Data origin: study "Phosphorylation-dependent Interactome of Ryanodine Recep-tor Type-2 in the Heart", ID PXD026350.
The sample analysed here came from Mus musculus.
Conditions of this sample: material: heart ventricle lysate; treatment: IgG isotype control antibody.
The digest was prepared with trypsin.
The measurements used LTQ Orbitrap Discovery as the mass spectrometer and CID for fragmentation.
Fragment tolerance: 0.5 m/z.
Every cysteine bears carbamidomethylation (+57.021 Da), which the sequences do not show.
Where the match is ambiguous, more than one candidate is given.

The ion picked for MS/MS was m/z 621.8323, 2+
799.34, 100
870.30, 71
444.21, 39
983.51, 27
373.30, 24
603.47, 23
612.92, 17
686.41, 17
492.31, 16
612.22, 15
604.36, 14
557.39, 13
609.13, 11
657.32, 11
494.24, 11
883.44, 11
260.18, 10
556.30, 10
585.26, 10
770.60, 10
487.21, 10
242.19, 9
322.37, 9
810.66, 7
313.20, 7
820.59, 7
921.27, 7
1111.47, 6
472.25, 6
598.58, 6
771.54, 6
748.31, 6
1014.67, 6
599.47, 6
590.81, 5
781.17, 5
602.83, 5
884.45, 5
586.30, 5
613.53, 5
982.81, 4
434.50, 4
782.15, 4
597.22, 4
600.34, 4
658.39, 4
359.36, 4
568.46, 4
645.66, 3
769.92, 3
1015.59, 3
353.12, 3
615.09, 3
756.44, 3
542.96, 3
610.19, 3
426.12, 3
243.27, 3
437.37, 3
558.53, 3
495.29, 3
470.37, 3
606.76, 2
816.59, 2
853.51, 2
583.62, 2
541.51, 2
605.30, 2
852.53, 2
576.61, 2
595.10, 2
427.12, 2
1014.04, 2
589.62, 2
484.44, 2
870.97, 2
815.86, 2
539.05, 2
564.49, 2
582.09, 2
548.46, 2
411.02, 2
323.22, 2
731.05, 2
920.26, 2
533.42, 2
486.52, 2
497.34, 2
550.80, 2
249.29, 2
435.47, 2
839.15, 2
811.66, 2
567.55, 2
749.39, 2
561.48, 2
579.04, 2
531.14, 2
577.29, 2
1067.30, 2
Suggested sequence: IEDEQALALQL - 99%
Elemental formula: C54H91N13O20; Explained intensity: 47%; Bonds covered: 5 of 10; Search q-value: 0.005; From protein: Myosin-6 (Myh6, Q02566); Location: 1096-1106; Protein's organism: Mus musculus; Neutral mass: 1241.650 Da; Cleavage: one end was not made by the enzyme; Order not fixed by the main ion series: I1-E4, Q5-A6, Q10-L11
Assignments:
- y2, 260.18
- y3, 373.30
- y4, 444.21
- y5, 557.39
- y7, 756.44
- b4, 487.21
- b6, 686.41
- b7, 799.34
- b8, 870.30
- b9, 983.51
- y2-H2O, 242.19
- b5-H2O, 597.22
- precursor-H2O++, 612.92
- y5 iso1, 558.53